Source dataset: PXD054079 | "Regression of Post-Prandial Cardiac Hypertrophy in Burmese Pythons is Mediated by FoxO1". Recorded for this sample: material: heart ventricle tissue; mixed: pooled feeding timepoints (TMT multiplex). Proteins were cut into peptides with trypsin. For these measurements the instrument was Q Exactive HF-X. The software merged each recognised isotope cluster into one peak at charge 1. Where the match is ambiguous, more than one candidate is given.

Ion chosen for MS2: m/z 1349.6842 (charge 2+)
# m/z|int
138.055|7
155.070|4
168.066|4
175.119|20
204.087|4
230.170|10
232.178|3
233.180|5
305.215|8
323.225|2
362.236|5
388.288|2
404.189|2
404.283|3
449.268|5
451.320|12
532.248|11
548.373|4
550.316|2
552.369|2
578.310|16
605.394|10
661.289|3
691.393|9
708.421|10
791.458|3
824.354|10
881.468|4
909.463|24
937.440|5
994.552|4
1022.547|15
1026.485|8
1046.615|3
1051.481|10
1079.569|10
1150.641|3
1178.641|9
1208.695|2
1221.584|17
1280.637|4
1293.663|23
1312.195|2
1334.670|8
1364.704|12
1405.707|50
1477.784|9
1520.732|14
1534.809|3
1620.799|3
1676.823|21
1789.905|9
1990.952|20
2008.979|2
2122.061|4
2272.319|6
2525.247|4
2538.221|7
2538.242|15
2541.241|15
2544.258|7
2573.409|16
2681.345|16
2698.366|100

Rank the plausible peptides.
[TMTpro]-GSELW[Dioxidation]LGVDALGLNIYEQNDR (confidence 0.90)

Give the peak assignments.
175.119 [y1], 404.189 [y3], 532.248 [y4], 661.289 [y5], 824.354 [y6], 937.440 [y7], 1051.481 [y8], 1221.584 [y10], 1334.670 [y11], 1405.707 [y12], 1520.732 [y13], 1676.823 [y15], 1789.905 [y16], 362.236 [b1], 449.268 [b2], 578.310 [b3], 691.393 [b4], 909.463 [b5], 1022.547 [b6], 1079.569 [b7], 1178.641 [b8], 1293.663 [b9], 1364.704 [b10], 1477.784 [b11], 1534.809 [b12], 1990.952 [y17-17], 550.316 [a3], 881.468 [a5], 994.552 [a6], 1150.641 [a8], 2698.366 [precursor], 305.215 [whole tag]